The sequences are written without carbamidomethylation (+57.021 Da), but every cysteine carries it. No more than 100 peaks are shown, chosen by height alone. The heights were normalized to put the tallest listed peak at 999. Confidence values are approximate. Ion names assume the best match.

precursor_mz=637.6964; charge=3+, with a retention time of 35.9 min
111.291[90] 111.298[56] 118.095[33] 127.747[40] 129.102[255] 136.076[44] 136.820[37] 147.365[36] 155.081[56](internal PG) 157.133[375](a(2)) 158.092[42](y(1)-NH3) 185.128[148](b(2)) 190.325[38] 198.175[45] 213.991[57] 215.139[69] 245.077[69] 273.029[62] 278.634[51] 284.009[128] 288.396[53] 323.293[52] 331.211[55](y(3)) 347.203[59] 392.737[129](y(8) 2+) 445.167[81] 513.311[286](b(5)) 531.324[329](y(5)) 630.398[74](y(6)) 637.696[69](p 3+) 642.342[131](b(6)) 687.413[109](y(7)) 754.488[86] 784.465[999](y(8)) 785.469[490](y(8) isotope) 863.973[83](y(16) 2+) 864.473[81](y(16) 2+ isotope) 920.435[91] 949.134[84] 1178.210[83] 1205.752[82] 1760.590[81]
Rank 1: ALAEKEPLKM[Oxidation]PGVSLVGR
Estimated confidence: highly likely, 90%
Other candidates: none in contention
Calculated monoisotopic mass: 1910.0659 Da; Error: +0.8 ppm; Explained intensity: 65%; Backbone bonds with an ion: 8 of 17

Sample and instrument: Derived from Homo sapiens. Digestion: trypsin. Spectra were acquired by HCD fragmentation.